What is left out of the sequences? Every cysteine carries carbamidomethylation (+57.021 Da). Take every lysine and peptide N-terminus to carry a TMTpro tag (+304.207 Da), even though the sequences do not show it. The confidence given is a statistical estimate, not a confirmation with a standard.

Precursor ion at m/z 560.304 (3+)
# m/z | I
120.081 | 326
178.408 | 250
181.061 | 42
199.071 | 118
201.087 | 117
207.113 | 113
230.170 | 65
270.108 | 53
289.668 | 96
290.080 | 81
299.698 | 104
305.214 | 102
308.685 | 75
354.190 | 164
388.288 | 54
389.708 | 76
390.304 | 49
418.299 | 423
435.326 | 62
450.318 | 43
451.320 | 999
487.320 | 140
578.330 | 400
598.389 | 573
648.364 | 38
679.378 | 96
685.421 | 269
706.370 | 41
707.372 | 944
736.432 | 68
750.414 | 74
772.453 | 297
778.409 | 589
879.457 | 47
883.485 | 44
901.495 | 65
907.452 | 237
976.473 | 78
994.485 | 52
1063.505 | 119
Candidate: LCEAESSFK [99%]
Modifications: only the fixed ones
Monoisotopic mass: 1677.8893 Da
Matched intensity: 80%
Backbone bonds with an ion: 8 of 8
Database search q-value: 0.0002
Protein match: Guanine nucleotide exchange factor C9orf72 (C9orf72, Q96LT7)
Protein positions: 265-273
Protein's organism: Homo sapiens
Precursor neutral mass: 1677.890 Da
Identified fragments:
120.081  imm. F
201.087  internal EA
290.080  internal CE
299.698  y2 2+
305.214  intact tag
390.304  a1
418.299  b1
451.320  y1
578.330  b2
598.389  y2
679.378  a3
685.421  y3
707.372  b3
750.414  a4
772.453  y4
778.409  b4
879.457  a5
883.485  y5-H2O
901.495  y5
907.452  b5
976.473  b6-H2O
994.485  b6
1063.505  b7-H2O

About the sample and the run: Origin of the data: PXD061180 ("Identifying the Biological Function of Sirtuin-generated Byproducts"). The sample analysed here came from Homo sapiens. Sample conditions: strain: HCT116; material: cell lysate; extract: soluble fraction after 48-58 °C heat gradient; multiplexed treatments: water control, O-acetyl-ADP-ribose, ADP-ribose, nicotinamide, NAD, AMP (1 mM each). The enzyme used for digestion was trypsin. Instrument and fragmentation method: Orbitrap Fusion Lumos, HCD.